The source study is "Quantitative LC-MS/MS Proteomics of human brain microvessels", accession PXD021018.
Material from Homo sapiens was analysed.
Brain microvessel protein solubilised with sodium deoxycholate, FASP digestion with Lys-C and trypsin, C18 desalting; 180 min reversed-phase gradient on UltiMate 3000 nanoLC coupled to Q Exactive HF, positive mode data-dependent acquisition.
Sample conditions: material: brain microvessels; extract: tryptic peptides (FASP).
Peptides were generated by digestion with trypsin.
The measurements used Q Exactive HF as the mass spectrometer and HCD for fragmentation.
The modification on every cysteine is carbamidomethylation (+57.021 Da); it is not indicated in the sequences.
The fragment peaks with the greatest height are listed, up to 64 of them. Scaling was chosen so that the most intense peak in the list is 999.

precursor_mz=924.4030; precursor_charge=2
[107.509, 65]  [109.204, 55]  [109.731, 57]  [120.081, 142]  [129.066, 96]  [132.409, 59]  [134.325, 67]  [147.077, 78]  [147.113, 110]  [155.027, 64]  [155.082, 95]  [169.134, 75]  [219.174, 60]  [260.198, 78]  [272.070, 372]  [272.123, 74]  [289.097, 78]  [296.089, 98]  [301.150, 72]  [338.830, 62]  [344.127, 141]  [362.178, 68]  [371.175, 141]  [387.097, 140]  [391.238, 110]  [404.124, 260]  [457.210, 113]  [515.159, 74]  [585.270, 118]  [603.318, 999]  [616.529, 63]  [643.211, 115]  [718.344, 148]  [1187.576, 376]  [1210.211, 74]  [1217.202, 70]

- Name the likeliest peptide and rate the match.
  * QCDQEPCLVDPDMIK (confidence 99%)

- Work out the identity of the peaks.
  y_1 147.113 | y_2 260.198 | y_3 391.238 | y_5 603.318 | y_6 718.344 | y_10 1187.576 | b_2 289.097 | b_3 404.124 | b_2-NH3 272.070 | b_3-NH3 387.097 | b_4-NH3 515.159 | b_5-H2O 643.211 | PDM internal 344.127 | PCL internal 371.175 | PDMI internal 457.210 | PCLVD internal 585.270

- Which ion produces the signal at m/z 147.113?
  m/z 147.113 is labelled y_1, which refers to the last residue (K), charge 1+.

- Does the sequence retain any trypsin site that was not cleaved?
  None.

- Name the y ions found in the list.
  y1, y2, y3, y5, y6 and y10.

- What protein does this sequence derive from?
  Tubulointerstitial nephritis antigen-like (TINAGL1, Q9GZM7), residues 134 to 148.